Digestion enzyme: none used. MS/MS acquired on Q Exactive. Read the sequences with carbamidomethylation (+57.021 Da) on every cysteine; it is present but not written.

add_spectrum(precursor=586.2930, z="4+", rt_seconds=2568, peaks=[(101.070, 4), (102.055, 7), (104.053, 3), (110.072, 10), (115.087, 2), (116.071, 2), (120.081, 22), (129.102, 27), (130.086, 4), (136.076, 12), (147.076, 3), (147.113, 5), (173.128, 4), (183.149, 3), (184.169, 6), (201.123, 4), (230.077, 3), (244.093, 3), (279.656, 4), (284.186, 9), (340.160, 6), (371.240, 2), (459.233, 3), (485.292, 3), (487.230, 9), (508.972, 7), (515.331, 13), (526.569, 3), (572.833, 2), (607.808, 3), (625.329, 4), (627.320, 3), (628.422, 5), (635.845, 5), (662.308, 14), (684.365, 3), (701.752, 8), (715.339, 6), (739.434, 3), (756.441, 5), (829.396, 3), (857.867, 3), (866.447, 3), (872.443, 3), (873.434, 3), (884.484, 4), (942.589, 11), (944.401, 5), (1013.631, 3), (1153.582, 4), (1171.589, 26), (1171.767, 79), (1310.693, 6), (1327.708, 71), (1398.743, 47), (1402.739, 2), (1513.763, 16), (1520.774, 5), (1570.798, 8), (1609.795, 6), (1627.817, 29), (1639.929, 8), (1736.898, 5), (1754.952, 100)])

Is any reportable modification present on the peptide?
No modifications to list.

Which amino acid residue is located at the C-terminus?
It is leucine or isoleucine (L/I).

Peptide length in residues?
21 residues in total.

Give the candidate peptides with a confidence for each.
TTHFVEGGDAGNREDQINRLI (prob. 99%)

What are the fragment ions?
515.331	y4
628.422	y5
635.845	y10++
1327.708	y11
1398.743	y12
1513.763	y13
1570.798	y14
1627.817	y15
340.160	b3
487.230	b4
715.339	b6
829.396	b8
944.401	b9
857.867	b16++
739.434	y6-NH3
1310.693	y11-NH3
1609.795	y15-H2O
459.233	a4
230.077	int GGD
244.093	int EGG
101.070	Q immonium
102.055	E immonium
110.072	H immonium
120.081	F immonium

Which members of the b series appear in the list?
b3, b4, b6, b8, b9 and b16.

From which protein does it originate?
Large ribosomal subunit protein uL30 (Rpl7, P14148), residues 246 to 266.

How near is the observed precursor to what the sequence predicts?
We calculate m/z 586.2925, so the error is +0.8 ppm.